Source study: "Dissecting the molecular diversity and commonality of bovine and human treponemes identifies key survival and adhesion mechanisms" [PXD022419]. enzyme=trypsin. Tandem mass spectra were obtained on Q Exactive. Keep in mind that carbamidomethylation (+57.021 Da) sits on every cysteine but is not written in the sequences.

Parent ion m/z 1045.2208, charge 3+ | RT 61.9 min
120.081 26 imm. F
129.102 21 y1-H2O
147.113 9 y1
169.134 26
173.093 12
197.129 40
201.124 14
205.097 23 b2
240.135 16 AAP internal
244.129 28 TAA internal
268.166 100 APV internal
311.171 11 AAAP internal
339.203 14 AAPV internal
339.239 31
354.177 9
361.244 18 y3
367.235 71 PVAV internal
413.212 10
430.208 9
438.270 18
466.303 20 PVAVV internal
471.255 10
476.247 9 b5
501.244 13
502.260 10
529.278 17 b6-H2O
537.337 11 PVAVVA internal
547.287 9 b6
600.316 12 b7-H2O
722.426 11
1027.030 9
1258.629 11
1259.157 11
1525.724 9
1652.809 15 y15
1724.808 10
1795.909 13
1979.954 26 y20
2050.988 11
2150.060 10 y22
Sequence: FGVTAAAPVAVVAGGAAAGAAEEEKTEFTVTLK - fairly high, 90%
Elemental formula: C140H225N35O46
Theoretical neutral mass: 3132.6343 Da
Explained intensity: 62%
Backbone bonds with an ion: 8 of 32
Protein: Large ribosomal subunit protein bL12 (rplL, S5ZY58)
Observed mass: 3132.641 Da
Order not shown by the fragments: F1-G2, V3-A5, A7-V11, V12-A13, G14-A18, G19-V30, T31-L32